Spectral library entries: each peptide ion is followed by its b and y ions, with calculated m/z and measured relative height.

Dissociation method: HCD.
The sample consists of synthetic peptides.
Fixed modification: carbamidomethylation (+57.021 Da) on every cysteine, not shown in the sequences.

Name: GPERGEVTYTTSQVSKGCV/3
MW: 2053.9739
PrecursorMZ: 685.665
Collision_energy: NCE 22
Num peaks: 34
118.086 180 y1
278.117 140 y2
335.138 170 y3
363.182 20 b7(2+)
389.200 60 y7(2+)
413.706 70 b8(2+)
432.716 150 y8(2+)
463.233 210 y4
483.240 200 y9(2+)
495.238 240 b9(2+)
533.763 140 y10(2+)
545.762 330 b10(2+)
550.265 999 y5
596.286 230 b11(2+)
615.295 90 y11(2+)
626.289 60 b6
639.802 150 b12(2+)
649.334 899 y6
703.831 509 b13(2+)
725.358 160 b7
753.365 569 b14(2+)
777.392 400 y7
796.881 160 b15(2+)
826.405 210 b8
860.929 280 b16(2+)
864.424 539 y8
889.439 330 b17(2+)
965.472 340 y9
969.455 569 b18(2+)
989.469 250 b9
1066.520 140 y10
1090.516 210 b10
1191.564 120 b11
1278.596 40 b12

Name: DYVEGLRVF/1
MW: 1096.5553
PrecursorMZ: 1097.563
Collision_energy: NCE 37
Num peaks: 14
166.086 40 y1
265.155 70 y2
279.098 999 b2
378.166 340 b3
507.209 80 b4
534.340 30 y4
564.230 170 b5
591.361 589 y5
677.314 50 b6
720.404 20 y6
819.472 40 y7
833.415 280 b7
932.484 30 b8
982.536 679 y8

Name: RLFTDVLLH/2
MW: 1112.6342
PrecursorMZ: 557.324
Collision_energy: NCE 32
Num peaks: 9
156.077 999 y1
269.161 200 y2
366.706 10 b6(2+)
382.245 30 y3
481.313 30 y4
633.336 320 b5
732.404 270 b6
845.488 470 b7
958.572 509 b8

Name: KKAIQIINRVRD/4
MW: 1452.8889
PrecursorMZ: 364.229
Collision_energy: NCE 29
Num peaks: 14
129.102 70 b2(2+)
134.045 10 y1
221.163 20 b4(2+)
257.197 10 b2
290.146 10 y2
328.234 30 b3
330.183 120 y5(2+)
386.725 709 y6(2+)
389.214 20 y3
442.605 50 y11(3+)
443.267 999 y7(2+)
507.296 260 y8(2+)
563.838 30 y9(2+)
599.357 60 y10(2+)

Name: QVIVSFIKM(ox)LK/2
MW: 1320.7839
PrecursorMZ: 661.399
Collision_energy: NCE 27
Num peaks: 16
147.113 500 y1
228.134 999 b2
260.197 100 y2
341.218 500 b3
407.232 200 y3
440.287 100 b4
441.760 200 y7(2+)
491.294 200 y8(2+)
535.327 200 y4
547.836 599 y9(2+)
597.370 100 y10(2+)
648.411 200 y5
795.480 300 y6
882.512 999 y7
981.580 799 y8
1094.664 999 y9

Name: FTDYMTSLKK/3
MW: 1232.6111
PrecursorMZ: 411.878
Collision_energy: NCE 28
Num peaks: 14
147.113 699 y1
249.123 210 b2
275.208 310 y2
364.150 230 b3
388.292 110 y3
435.741 220 y7(2+)
475.324 380 y4
493.255 380 y8(2+)
527.214 90 b4
543.779 360 y9(2+)
576.372 999 y5
707.412 889 y6
870.475 490 y7
985.502 100 y8

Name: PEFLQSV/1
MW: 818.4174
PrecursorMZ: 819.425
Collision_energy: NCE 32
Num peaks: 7
118.086 40 y1
227.103 689 b2
333.177 50 y3
374.171 999 b3
487.255 220 b4
615.314 130 b5
702.346 40 b6

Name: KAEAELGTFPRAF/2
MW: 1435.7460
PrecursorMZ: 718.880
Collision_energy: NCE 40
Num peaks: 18
166.086 51 y1
200.139 254 b2
329.182 186 b3
393.224 68 y3
400.219 102 b4
490.277 660 y4
529.262 119 b5
637.346 237 y5
642.346 34 b6
738.393 186 y6
795.415 999 y7
800.415 17 b8
908.499 830 y8
1037.542 390 y9
1044.536 34 b10
1108.579 508 y10
1237.621 356 y11
1308.658 423 y12